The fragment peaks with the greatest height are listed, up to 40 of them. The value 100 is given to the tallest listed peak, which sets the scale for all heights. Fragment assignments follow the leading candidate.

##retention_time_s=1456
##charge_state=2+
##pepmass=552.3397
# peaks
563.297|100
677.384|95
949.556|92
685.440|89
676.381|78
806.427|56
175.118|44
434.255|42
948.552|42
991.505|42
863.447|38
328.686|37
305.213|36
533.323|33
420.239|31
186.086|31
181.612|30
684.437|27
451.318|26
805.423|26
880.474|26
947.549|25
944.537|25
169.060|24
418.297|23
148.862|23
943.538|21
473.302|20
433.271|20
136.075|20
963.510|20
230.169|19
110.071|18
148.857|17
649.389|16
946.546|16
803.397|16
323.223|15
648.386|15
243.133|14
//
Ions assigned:
175.12	y1 +R
684.44	y6
420.24	b1 +[TMTpro]-D
533.32	b2 +L
305.21	whole tag
Matches:
  [TMTpro]-DLPVSLR, probability 85%
  none of these, probability 15%
Theoretical neutral mass: 1102.6671 Da
Share of listed intensity explained: 12%
Bonds covered: 3 of 6
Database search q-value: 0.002
Measured neutral mass: 1102.665 Da
Order not shown by the fragments: P3-L6

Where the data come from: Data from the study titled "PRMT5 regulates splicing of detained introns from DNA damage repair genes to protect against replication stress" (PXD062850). This sample is of Homo sapiens origin. Recorded for this sample: material: Merkel cell carcinoma cells. Proteins were cut into peptides with trypsin. Fragmentation was carried out by HCD, with Orbitrap Eclipse as the instrument.